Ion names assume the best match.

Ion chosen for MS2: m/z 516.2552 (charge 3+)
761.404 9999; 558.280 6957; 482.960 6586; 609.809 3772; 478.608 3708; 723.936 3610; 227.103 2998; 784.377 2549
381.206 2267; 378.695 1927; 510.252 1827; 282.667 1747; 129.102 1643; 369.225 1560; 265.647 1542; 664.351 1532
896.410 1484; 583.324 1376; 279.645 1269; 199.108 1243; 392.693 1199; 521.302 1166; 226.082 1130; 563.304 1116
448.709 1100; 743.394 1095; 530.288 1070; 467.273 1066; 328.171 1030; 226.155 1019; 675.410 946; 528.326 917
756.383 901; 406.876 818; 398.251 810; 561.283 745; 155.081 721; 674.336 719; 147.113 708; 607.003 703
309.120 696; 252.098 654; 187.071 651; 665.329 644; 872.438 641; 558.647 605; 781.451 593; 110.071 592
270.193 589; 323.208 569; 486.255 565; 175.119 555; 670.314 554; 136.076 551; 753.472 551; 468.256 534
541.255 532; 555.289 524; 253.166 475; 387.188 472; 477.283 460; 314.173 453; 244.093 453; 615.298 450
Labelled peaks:
y1 175.119
y3 369.225
y5 555.289
y6 670.314
y8 896.410
y8(2+) 448.709
y10(2+) 561.283
y11(2+) 609.809
y11(3+) 406.876
y12(2+) 674.336
y12-H2O(2+) 665.329
parent-H2O(3+) 510.252
Proposed sequence: QAEPPKPEDGEPPR - fairly high, 90%
Modified residues: none | Elemental formula: C66H103N19O24 | Bond coverage: 8 of 13 | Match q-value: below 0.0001 | Source protein: Protein PRRC2C (Prrc2c, Q3TLH4) | Species: Mus musculus | Residues the ladder does not order: Q1-A2, P5-K6, P7-E8, G10-E11
Likely also present: LRQC(+57.02)PEPTSTVEK (3+), giving y1 147.113, b2 270.193, b3 398.251, b4 558.280, y5 563.304, y6 664.351, y7 761.404, b6 784.377

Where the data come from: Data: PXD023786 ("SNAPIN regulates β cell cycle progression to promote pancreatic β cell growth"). organism=Mus musculus. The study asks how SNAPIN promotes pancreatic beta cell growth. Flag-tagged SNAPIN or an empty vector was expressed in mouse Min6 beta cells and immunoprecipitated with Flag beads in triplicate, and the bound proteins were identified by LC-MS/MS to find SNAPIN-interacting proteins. Recorded for this sample: strain: Min6; material: pancreatic beta cell line cells; treatment: anti-Flag pull-down; extract: Flag immunoprecipitation eluate. The digestion used trypsin. Fragmentation was carried out by HCD, with Orbitrap Fusion Lumos as the instrument.